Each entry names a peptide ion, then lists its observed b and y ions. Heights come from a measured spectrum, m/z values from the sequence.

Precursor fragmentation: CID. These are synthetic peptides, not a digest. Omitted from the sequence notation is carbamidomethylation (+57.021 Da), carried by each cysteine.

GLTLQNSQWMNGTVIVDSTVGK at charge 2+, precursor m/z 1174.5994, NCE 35
385.2445	0.04 = b4
404.2504	0.03 = y4
491.2824	0.18 = y5
513.3031	0.07 = b5
538.3033	0.05 = y11++
606.3093	0.47 = y6
627.3461	0.05 = b6
705.3777	0.55 = y7
714.3781	0.04 = b7
753.8847	0.01 = y14++
817.9140	0.04 = y15++
818.4618	0.96 = y8
842.4366	0.05 = b8
861.4300	0.02 = y16++
917.5302	0.37 = y9
918.4515	0.09 = y17++
982.4807	0.14 = y18++
1018.5779	0.18 = y10
1028.5160	0.18 = b9
1075.5994	0.60 = y11
1159.5564	0.14 = b10
1189.6423	0.71 = y12
1273.5994	0.07 = b11
1320.6827	0.87 = y13
1330.6208	0.01 = b12
1506.7621	1.00 = y14
1530.7369	0.15 = b14
1634.8207	0.24 = y15
1643.8210	0.15 = b15
1721.8527	0.27 = y16
1742.8894	0.08 = b16
1835.8956	0.28 = y17
1857.9164	0.10 = b17
1963.9542	0.02 = y18

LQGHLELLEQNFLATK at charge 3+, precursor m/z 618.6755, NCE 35
242.1499	0.12 = b2
248.1605	0.25 = y2
275.1608	0.04 = b5++
290.1787	0.01 = y5++
299.1714	0.04 = b3
319.1976	0.43 = y3
339.6821	0.07 = b6++
347.2001	0.06 = y6++
396.2242	0.25 = b7++
411.2294	0.30 = y7++
432.2816	0.50 = y4
436.2303	0.09 = b4
452.7662	0.70 = b8++
475.7507	0.36 = y8++
517.2875	0.84 = b9++
532.2928	0.38 = y9++
549.3143	0.23 = b5
579.3501	0.46 = y5
581.3168	0.91 = b10++
638.3383	0.41 = b11++
653.3561	0.07 = y11++
678.3569	0.28 = b6
693.3930	0.72 = y6
711.8724	0.66 = b12++
768.4145	0.81 = b13++
778.4276	0.01 = y13++
791.4410	0.79 = b7
803.9330	0.87 = b14++
806.9383	0.43 = y14++
821.4516	1.00 = y7
854.4568	0.43 = b15++
870.9676	0.08 = y15++
904.5251	0.61 = b8
950.4942	0.72 = y8
1033.5676	0.19 = b9
1063.5782	0.10 = y9
1161.6262	0.02 = b10
1275.6692	0.01 = b11

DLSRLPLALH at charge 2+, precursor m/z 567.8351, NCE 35
229.1183	0.19 = b2
269.1608	0.12 = y2
293.1714	0.01 = b5++
316.1503	0.01 = b3
332.2130	0.03 = y6++
340.1979	0.11 = y3
398.2398	0.05 = b7++
410.2636	0.05 = y7++
433.7584	0.09 = b8++
453.2820	0.14 = y4
453.7796	0.29 = y8++
472.2514	0.17 = b4
490.3004	0.16 = b9++
510.3217	0.37 = y9++
550.3348	0.98 = y5
585.3355	0.11 = b5
663.4188	0.08 = y6
682.3882	0.09 = b6
795.4723	0.11 = b7
819.5200	0.01 = y7
866.5094	0.26 = b8
906.5519	0.14 = y8
979.5935	1.00 = b9
1019.6360	0.01 = y9